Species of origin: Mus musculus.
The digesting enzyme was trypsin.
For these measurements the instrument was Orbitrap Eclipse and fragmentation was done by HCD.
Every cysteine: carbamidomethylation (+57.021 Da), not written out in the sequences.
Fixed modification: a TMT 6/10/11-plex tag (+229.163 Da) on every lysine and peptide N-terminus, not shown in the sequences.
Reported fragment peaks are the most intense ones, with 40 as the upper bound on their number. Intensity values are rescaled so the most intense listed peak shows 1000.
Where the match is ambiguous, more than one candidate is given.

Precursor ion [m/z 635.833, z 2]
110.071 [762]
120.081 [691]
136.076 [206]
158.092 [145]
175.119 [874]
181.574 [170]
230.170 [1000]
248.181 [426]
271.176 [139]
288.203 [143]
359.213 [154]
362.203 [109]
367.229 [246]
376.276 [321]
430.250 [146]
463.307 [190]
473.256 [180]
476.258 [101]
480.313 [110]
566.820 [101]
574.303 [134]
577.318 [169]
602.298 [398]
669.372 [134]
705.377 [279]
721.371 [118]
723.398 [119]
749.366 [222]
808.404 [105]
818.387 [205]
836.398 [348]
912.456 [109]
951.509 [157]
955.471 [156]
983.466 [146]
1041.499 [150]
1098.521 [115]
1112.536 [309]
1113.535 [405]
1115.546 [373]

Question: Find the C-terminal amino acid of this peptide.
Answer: It is arginine (R).

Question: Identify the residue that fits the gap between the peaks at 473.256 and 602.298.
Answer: A gap of 129.042 fits glutamate (E), residue mass 129.043.

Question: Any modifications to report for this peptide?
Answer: The answer is no.

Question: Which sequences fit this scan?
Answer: GGEEFSFLR
Reliability: 0.99

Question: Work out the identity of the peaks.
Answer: {"imm(F)": 120.081, "y1-NH3": 158.092, "y1": 175.119, "whole tag": 230.170, "y2-NH3": 271.176, "y2": 288.203, "b3": 473.256, "a4": 574.303, "b4": 602.298, "y5": 669.372, "a5": 721.371, "b5": 749.366, "a6": 808.404, "b6-H2O": 818.387, "b6": 836.398, "a7": 955.471, "b7": 983.466}

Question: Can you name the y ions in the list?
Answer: y1, y2 and y5.